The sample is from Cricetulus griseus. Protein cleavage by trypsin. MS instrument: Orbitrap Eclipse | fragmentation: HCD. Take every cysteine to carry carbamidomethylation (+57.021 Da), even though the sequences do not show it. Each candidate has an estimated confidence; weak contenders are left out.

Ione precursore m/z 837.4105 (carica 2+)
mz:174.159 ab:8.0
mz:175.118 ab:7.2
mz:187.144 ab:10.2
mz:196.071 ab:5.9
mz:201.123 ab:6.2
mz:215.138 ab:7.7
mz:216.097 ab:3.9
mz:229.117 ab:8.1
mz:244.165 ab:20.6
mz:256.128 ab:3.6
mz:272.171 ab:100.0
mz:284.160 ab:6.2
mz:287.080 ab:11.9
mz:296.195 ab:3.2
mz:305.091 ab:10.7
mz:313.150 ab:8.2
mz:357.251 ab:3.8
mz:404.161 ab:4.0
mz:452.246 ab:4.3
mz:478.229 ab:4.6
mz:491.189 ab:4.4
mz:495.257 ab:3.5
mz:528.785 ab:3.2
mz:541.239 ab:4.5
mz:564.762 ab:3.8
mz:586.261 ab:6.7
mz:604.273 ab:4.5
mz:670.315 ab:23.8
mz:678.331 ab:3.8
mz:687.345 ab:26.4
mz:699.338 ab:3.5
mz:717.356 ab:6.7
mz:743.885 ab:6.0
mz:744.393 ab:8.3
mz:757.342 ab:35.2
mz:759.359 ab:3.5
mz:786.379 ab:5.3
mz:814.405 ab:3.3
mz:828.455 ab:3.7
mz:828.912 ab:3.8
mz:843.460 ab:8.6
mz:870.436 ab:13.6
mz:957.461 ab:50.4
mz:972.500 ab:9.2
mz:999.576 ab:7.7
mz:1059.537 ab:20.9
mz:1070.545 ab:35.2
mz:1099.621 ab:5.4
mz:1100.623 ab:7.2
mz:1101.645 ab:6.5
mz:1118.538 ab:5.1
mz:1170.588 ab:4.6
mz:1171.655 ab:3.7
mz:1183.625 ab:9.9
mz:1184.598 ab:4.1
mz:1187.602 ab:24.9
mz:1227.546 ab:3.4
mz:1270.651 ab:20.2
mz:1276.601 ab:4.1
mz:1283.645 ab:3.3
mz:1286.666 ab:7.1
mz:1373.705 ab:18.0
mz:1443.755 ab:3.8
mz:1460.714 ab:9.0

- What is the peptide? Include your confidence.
  * GSCVSLLSLSPEGDPR	confident, 99%

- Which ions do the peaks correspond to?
  175.118 is y1, 272.171 is y2, 670.315 is y6, 757.342 is y7, 870.436 is y8, 957.461 is y9, 1070.545 is y10, 1183.625 is y11, 1270.651 is y12, 305.091 is b3, 404.161 is b4, 491.189 is b5, 604.273 is b6, 717.356 is b7, 287.080 is b3-18, 586.261 is b6-18, 699.338 is b7-18, 786.379 is b8-18, 201.123 is int. SL
Further peaks fit a co-eluting peptide: TLSSVQSEVQEALQR [z=2] - 215.138 is b2, 744.393 is y6, 843.460 is y7, 1059.537 is y9, 1187.602 is y10, 1286.666 is y11, 1373.705 is y12